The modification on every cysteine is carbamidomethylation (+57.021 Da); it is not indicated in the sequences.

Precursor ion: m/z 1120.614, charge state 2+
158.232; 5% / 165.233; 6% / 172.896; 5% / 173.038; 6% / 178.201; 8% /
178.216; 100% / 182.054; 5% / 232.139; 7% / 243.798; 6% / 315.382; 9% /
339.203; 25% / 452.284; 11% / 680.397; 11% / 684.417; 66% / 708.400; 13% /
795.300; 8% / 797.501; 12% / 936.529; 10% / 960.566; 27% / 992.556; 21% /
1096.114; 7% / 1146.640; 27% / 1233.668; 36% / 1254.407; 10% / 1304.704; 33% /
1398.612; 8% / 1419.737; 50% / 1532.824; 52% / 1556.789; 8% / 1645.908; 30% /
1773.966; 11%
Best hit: AGQPLQLLDASWYLPK[GG]LGR - confident, 99%
Modified residues: a diglycine remnant of ubiquitin on K16
Chemical formula: C103H162N28O28
Matched intensity: 71%
Source protein: 3-mercaptopyruvate sulfurtransferase (MPST, P25325)
Residues: 25-43
Species: Homo sapiens
Neutral mass: 2239.213 Da
Order not fixed by the main ion series: A1-Q3, P4-L5, P15-L17, G18-R19
Annotation:
232.139 y2
339.203 int QPL
452.284 int PLQL
680.397 int PLQLLD
684.417 y5
708.400 b7
797.501 y6
936.529 b9
960.566 y7
992.556 y16++
1146.640 y8
1233.668 y9
1304.704 y10
1419.737 y11
1532.824 y12
1556.789 b14
1645.908 y13
1773.966 y14

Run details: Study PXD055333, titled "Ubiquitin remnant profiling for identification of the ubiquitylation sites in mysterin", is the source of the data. Species of origin: Homo sapiens. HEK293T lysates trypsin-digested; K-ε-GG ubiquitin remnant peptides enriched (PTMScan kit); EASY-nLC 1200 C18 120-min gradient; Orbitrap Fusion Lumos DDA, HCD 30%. Recorded for this sample: strain: HEK293T; material: cells; genotype: mysterin RING finger mutant (H4014N) overexpression; extract: K-ε-GG ubiquitin remnant peptide enrichment. The protease used was trypsin. Note that the data were acquired on Orbitrap Fusion Lumos with HCD fragmentation.